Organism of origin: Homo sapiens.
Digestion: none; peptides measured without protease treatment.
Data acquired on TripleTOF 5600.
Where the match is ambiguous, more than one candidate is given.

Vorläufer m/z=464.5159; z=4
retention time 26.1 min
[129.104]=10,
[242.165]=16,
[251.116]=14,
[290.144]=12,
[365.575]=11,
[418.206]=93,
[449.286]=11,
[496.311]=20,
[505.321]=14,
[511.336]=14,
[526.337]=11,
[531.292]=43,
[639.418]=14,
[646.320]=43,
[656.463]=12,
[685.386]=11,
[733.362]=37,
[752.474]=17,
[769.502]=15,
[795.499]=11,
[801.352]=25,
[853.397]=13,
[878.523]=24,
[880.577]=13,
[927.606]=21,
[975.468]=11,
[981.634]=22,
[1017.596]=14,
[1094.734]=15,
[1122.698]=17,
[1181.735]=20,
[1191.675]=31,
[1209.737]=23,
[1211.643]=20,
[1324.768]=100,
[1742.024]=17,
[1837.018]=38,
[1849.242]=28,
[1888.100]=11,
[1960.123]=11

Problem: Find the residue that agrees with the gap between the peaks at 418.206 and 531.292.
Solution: Observed 113.086, residue mass 113.084, matched to leucine or isoleucine (L/I).

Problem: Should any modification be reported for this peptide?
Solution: Yes; acetylation on the N-terminus.

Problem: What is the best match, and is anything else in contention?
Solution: (ac)-ALKRIQKELSDLQRD
Confidence: 98%

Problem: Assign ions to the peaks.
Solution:
* 290.14 = y2
* 418.21 = y3
* 531.29 = y4
* 646.32 = y5
* 733.36 = y6
* 975.47 = y8
* 1742.02 = y14
* 511.34 = b4
* 752.47 = b6
* 880.58 = b7
* 505.32 = b8++
* 1122.70 = b9
* 1209.74 = b10
* 1324.77 = b11
* 496.31 = b8-H2O++
* 1181.74 = a10